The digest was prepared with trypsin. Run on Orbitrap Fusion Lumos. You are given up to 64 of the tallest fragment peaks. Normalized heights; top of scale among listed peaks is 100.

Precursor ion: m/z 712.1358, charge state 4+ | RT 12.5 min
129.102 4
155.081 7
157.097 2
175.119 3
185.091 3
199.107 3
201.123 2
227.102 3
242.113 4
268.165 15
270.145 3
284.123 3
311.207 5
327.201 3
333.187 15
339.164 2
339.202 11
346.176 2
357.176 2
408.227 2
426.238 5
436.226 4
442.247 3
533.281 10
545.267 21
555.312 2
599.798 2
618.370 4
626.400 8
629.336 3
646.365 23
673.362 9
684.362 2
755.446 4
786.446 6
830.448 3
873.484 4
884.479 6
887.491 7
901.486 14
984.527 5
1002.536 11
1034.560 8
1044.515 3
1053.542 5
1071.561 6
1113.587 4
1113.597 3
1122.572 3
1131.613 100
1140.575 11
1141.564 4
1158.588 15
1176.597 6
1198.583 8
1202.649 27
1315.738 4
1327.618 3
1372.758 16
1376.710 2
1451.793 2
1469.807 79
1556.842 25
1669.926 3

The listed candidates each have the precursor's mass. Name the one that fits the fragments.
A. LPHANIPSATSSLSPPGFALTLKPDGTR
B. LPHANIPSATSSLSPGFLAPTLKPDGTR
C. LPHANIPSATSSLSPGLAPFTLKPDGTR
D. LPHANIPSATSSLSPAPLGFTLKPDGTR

Answer: C

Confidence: high
Annotated peaks: 175.12 -> y1 +R, 333.19 -> y3 +GT, 545.27 -> y5 +PD, 673.36 -> y6 +K, 786.45 -> y7 +L, 887.49 -> y8 +T, 1034.56 -> y9 +F, 1131.61 -> y10 +P, 1202.65 -> y11 +A, 1315.74 -> y12 +L, 1372.76 -> y13 +G, 1469.81 -> y14 +P, 1556.84 -> y15 +S, 1669.93 -> y16 +L, 533.28 -> b5, 646.37 -> b6 +I, 830.45 -> b8 +PS, 901.49 -> b9 +A, 1002.54 -> b10 +T, 1176.60 -> b12 +SS, 1376.71 -> b14 +LS, 1113.60 -> y10-H2O, 1451.79 -> y14-H2O, 629.34 -> b6-NH3, 984.53 -> b10-H2O, 1071.56 -> b11-H2O, 1158.59 -> b12-H2O, 618.37 -> a6, 155.08 -> internal PG, 157.10 -> internal PS-CO, 185.09 -> internal PS, 201.12 -> internal SL, 242.11 -> internal SPG, 268.17 -> internal PGL, 339.20 -> internal PGLA, 346.18 -> internal PFT, 357.18 -> internal PSAT, 436.23 -> internal HANI